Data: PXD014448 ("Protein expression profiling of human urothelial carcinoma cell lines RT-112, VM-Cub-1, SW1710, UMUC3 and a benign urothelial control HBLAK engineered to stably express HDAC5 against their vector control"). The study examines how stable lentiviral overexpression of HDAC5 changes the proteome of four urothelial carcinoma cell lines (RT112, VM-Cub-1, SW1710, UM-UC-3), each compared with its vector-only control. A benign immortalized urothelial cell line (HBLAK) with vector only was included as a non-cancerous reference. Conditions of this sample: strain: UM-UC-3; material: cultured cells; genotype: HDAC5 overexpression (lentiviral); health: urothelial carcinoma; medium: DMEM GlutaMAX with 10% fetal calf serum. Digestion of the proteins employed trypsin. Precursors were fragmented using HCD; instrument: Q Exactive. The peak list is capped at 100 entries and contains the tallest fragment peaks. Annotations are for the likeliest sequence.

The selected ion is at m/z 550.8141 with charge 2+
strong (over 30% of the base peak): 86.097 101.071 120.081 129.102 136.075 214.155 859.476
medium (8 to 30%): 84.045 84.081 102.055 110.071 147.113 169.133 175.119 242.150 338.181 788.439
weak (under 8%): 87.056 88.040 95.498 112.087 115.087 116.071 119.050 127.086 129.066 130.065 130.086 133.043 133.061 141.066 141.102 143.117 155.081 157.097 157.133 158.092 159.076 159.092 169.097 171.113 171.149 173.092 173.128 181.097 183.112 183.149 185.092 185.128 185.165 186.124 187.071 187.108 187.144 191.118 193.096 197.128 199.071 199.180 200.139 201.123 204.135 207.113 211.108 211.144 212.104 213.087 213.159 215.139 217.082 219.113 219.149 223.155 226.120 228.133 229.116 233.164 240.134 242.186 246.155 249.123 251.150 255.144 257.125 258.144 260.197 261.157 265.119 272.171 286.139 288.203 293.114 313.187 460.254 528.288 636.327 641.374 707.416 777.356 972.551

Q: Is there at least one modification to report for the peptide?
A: Yes, the peptide has carbamidomethylation on the N-terminus.

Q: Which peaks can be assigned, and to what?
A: imm(Q-NH3) at 84.045 | imm(L/I) at 86.097 | a1 at 101.071 | imm(R-NH3) at 112.087 | imm(F) at 120.081 | b1 at 129.066 | int. IA-CO at 157.133 | y1-NH3 at 158.092 | y1 at 175.119 | int. IA at 185.128 | int. AF-CO at 191.118 | a2 at 214.155 | int. AF at 219.113 | int. QP at 226.120 | int. FL-CO at 233.164 | b2 at 242.150 | y2-NH3 at 255.144 | int. QQ at 257.125 | int. FL at 261.157 | y2 at 272.171 | b3 at 313.187 | b4 at 460.254 | y4 at 528.288 | y5 at 641.374 | y6 at 788.439 | y7 at 859.476

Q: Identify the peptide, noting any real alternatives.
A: [+57.0215]-AIAFLQQPR (confidence 0.85)